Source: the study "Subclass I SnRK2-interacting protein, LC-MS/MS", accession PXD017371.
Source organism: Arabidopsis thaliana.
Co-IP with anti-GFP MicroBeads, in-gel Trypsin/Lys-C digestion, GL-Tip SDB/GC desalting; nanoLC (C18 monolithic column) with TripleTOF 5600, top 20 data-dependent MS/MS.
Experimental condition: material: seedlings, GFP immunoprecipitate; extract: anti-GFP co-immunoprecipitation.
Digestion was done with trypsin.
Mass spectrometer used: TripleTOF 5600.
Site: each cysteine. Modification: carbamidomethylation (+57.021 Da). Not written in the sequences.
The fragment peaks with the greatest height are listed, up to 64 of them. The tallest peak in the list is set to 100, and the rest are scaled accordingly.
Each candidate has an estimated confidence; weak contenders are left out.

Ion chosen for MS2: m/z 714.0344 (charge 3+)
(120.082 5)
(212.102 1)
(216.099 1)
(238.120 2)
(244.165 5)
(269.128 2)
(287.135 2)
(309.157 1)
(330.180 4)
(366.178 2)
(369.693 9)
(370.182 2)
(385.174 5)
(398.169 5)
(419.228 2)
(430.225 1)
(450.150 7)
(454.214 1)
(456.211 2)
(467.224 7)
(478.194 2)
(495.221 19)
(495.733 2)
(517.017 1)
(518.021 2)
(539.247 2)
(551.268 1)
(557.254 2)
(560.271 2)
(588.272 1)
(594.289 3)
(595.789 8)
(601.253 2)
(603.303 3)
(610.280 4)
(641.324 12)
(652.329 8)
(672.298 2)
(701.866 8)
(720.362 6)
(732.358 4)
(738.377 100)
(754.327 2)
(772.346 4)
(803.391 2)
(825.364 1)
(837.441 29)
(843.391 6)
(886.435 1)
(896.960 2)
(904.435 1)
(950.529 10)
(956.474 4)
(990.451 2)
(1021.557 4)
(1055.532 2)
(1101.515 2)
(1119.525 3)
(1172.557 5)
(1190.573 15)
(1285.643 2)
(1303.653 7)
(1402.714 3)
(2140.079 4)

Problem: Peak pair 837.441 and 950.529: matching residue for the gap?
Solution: The residue matching the gap of 113.088 is leucine or isoleucine (L/I), residue mass 113.084.

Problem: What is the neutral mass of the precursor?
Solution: First m/z − 1.00728, then × 3: 2139.081 Da.

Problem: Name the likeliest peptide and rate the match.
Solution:
1) LSFPSAEATSQAIVPPNGEPK (prob. 0.99)

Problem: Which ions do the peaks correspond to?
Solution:
| m/z | ion |
|---|---|
| 120.082 | imm(F) |
| 212.102 | int(PN) |
| 216.099 | int(SQ) |
| 244.165 | y2 |
| 287.135 | int(SQA) |
| 309.157 | int(PPN) |
| 330.180 | b3-H2O |
| 366.178 | int(PPNG) |
| 369.693 | y7 2+ |
| 385.174 | int(PSAE) |
| 398.169 | int(PNGE) |
| 419.228 | y8 2+ |
| 430.225 | y4 |
| 456.211 | int(PSAEA) |
| 495.221 | int(PPNGE) |
| 557.254 | int(PSAEAT) |
| 603.303 | b6 |
| 641.324 | y6 |
| 720.362 | y7-H2O |
| 732.358 | b7 |
| 738.377 | y7 |
| 803.391 | b8 |
| 837.441 | y8 |
| 886.435 | b9-H2O |
| 896.960 | y18 2+ |
| 904.435 | b9 |
| 950.529 | y9 |
| 1021.557 | y10 |
| 1101.515 | b11-H2O |
| 1119.525 | b11 |
| 1172.557 | b12-H2O |
| 1190.573 | b12 |
| 1285.643 | b13-H2O |
| 1303.653 | b13 |
| 1402.714 | b14 |
| 2140.079 | precursor |

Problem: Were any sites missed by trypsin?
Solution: No.